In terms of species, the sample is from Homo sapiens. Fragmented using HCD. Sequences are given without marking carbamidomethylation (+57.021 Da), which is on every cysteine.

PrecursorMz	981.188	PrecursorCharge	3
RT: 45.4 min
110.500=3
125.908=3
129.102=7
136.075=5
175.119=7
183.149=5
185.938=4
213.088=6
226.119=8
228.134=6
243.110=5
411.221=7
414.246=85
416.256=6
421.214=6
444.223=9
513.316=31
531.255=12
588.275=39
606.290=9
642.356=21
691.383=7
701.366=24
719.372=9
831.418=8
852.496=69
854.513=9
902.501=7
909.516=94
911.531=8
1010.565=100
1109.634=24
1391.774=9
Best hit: IGGAGSYIYEKPLAEGPQVTGPIEVPAAR isolated at M+1 [90%]
Mods: none
Formula: C133H210N34O41
Calculated mass: 2939.5393 Da
Intensity explained: 86%
Cleavages seen: 12 of 28
From protein: Cysteine-rich protein 2 (CRIP2, P52943)
Position in protein: 69-97
Precursor neutral mass: 2940.542 Da (M+1 peak)
Order not fixed by the main ion series: I1-G3, A4-Y7, Y9-E15, G16-Q18, P22-I23, P26-A28
Peak identities:
175.119: y1 +R
414.246: y4 +PAA
513.316: y5 +V
642.356: y6 +E
852.496: y8 +PI
909.516: y9 +G
1010.565: y10 +T
1109.634: y11 +V
1391.774: y14 +GPQ
228.134: b3 +IGG
606.290: b7
719.372: b8 +I
588.275: b7-H2O
701.366: b8-H2O
691.383: a8
226.119: int(PQ)
243.110: int(GGAG)
411.221: int(PLAE)
136.075: Imm-Y